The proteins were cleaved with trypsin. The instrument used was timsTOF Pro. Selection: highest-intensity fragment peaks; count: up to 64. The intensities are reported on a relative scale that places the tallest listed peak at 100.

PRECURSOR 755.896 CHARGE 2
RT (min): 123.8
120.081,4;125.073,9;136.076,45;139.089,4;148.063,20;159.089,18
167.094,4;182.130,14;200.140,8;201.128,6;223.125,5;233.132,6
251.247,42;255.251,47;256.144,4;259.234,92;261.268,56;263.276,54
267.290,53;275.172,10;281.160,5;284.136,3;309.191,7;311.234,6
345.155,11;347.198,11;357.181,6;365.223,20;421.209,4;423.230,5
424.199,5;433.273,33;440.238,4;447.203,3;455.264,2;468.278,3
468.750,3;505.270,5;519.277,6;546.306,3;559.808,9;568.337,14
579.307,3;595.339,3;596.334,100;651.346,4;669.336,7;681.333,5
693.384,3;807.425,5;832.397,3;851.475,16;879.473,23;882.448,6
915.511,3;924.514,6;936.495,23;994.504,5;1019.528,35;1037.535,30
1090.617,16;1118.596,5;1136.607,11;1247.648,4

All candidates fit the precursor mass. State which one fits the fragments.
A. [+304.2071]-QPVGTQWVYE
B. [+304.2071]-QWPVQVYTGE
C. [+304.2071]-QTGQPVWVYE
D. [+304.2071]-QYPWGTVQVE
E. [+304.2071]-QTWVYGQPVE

Chosen: D ([+304.2071]-QYPWGTVQVE). Ion matches (b and y): 3 for A, 2 for B, 3 for C, 8 for D and 2 for E.

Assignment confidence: almost certain
Fragment assignments: 136.076 immonium Y | 148.063 y1+ | 159.089 immonium W | 345.155 int(WGT) | 357.181 y3-H2O+ | 433.273 b1+ | 447.203 int(YPW) | 568.337 a2+ | 579.307 b2-NH3+ | 596.334 b2+ | 669.336 int(PWGTVQ) | 693.384 b3+ | 851.475 a4+ | 879.473 b4+ | 936.495 b5+ | 1019.528 b6-H2O+ | 1037.535 b6+ | 1118.596 b7-H2O+ | 1136.607 b7+ | 1247.648 b8-NH3+